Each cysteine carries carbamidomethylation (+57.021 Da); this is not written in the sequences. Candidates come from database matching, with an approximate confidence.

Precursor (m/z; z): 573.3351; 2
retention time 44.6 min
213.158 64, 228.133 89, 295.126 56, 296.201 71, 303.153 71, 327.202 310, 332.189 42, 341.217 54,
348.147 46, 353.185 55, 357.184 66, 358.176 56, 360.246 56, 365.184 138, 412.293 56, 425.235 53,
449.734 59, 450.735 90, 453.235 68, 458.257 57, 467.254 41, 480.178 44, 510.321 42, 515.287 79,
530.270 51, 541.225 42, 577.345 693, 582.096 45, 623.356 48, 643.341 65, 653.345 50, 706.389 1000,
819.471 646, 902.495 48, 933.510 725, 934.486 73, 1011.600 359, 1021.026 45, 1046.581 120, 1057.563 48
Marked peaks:
| m/z | ion |
|---|---|
| 577.345 | y5 |
| 706.389 | y6 |
| 819.471 | y7 |
| 933.510 | y8 |
| 467.254 | y8(2+) |
| 1046.581 | y9 |
| 213.158 | b2 |
| 327.202 | b3 |
| 458.257 | y8-H2O(2+) |
| 515.287 | y9-NH3(2+) |
| 228.133 | internal-LN |
| 341.217 | internal-LNL |
Peptide matches:
- VLNLEAFLAR (99%)
Modifications: none
Formula: C53H88N14O14
Precursor mass error: -4.2 ppm
Intensity explained: 67%
Source protein: DUF1287 domain-containing protein (CCNA_01443, A0A0H3C837)
Protein positions: 122-131
Measured neutral mass: 1144.656 Da
Residues whose order the peaks leave open: A6-R10

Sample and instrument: The sample analysed here came from Caulobacter vibrioides NA1000. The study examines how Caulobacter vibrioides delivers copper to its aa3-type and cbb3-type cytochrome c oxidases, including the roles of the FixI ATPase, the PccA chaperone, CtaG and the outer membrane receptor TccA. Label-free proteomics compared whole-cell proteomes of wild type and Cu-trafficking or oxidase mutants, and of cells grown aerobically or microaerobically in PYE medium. Experimental condition: strain: NA1000; material: whole cells. Digested with trypsin. MS/MS acquired on timsTOF Pro.